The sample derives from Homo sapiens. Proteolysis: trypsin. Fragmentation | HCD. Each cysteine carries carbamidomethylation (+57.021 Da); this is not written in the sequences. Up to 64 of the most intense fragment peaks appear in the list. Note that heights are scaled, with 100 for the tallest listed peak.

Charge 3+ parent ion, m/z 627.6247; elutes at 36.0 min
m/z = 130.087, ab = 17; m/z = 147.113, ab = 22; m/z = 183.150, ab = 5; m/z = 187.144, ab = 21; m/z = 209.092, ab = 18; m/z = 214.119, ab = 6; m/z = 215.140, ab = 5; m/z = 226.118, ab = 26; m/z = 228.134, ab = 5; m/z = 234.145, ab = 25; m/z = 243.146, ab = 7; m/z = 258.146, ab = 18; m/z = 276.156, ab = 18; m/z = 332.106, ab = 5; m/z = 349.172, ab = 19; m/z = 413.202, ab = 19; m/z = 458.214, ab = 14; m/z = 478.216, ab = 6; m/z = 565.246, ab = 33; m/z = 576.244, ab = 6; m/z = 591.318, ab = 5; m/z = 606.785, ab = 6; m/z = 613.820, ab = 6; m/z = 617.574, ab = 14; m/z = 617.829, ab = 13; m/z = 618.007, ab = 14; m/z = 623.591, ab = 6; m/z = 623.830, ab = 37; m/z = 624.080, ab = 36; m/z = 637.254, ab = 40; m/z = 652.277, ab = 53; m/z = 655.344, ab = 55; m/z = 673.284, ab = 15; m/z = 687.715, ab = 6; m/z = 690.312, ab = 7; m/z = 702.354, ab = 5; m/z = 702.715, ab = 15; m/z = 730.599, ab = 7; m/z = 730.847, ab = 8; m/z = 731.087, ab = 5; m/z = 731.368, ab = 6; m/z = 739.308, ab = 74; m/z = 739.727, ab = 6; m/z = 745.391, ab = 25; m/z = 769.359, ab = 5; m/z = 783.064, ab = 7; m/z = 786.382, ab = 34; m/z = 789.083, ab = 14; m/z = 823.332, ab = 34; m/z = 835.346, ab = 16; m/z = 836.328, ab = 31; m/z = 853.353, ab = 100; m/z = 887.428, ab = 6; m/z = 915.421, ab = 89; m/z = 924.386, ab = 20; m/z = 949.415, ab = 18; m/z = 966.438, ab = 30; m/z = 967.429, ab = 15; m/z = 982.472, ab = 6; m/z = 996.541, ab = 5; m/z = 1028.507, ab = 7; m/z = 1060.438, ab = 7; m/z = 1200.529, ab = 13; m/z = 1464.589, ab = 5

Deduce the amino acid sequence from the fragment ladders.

The precursor has m/z 627.6247 and charge 3+, which gives a neutral mass of 1879.852 Da.

The y ladder begins at 19.018 (water plus a proton) and is read from the C-terminus:
y1 147.113: +128.095 = K
y2 234.145: +87.032 = S
y3 349.172: +115.027 = D
y4 478.216: +129.044 = E
y5 565.246: +87.030 = S
y6 652.277: +87.031 = S
y7 739.308: +87.031 = S
y8 853.353: +114.045 = N
y9 966.438: +113.085 = L/I
Beyond the last y ion, up to the whole peptide (MH+): 914.42 = unidentified residues

b ions: N-terminus first, starting mass one proton (1.007):
b2 243.146: +242.139 = perhaps E + L/I, or K + N (order unknown)
b(n) 655.344: +412.198 = unidentified residues
b(n) 786.382: +131.038 = M
b(n) 915.421: +129.039 = E
b(n) 1028.507: +113.086 = L/I

The steps fix {242.139}{412.198}MELNSSSEDSK, where a mass stands for residues that they leave open. Leu and Ile weigh the same, so both are written L.

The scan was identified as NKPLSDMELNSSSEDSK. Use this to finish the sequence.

242.139: NK, 242.138 by calculation
412.198: PLSD, 412.196 by calculation
Calculated mass 1879.847 Da; observed 1879.852 Da.

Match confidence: 0.99
Peak annotations: 130.087 y_1-NH3, 147.113 y_1, 226.118 b_2-NH3, 228.134 int LN, 234.145 y_2, 243.146 b_2, 349.172 y_3, 413.202 int PLSD, 458.214 b_8++, 478.216 y_4, 565.246 y_5, 606.785 b_11-NH3++, 652.277 y_6, 655.344 b_6, 673.284 int PLSDME, 739.308 y_7, 769.359 b_7-NH3, 786.382 b_7, 835.346 y_8-H2O, 836.328 y_8-NH3, 853.353 y_8, 887.428 a_8, 915.421 b_8, 949.415 y_9-NH3, 966.438 y_9, 1028.507 b_9